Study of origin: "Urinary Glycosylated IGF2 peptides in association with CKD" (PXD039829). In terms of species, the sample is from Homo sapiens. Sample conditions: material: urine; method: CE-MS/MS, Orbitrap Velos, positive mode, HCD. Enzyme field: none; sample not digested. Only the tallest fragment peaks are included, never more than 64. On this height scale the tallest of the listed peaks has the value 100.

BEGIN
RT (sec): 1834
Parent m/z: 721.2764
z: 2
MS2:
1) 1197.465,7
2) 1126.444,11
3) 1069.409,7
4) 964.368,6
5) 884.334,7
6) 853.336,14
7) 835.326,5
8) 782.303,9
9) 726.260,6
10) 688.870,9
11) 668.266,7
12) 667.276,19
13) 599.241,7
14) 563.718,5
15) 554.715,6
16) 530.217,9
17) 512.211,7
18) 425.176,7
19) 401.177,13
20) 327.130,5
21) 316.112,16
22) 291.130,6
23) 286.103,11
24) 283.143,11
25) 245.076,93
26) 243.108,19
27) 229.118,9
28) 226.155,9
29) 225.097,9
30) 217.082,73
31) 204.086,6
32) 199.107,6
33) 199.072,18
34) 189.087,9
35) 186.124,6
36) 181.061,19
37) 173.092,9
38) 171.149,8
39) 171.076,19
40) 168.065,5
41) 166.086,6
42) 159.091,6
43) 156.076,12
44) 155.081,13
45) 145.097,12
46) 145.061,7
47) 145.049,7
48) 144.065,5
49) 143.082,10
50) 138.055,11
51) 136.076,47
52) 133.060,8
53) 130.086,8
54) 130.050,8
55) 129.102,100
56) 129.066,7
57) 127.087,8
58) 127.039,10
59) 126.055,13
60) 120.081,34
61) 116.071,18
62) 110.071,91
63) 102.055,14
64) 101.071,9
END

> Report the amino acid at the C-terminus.
Serine (S)

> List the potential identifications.
DEAGSEADHEGTHS, 99%

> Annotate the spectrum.
243.108 (y2), 401.177 (y4), 530.217 (y5), 667.276 (y6), 782.303 (y7), 853.336 (y8), 1069.409 (y10), 1126.444 (y11), 563.718 (y11²⁺), 1197.465 (y12), 599.241 (y12²⁺), 245.076 (b2), 316.112 (b3), 225.097 (y2-H2O), 512.211 (y5-H2O), 835.326 (y8-H2O), 964.368 (y9-H2O), 554.715 (y11-H2O²⁺), 217.082 (a2), 101.071 (int. AG-CO), 129.066 (int. AG), 145.061 (int. GS), 425.176 (int. HEGT), 102.055 (imm(E)), 110.071 (imm(H))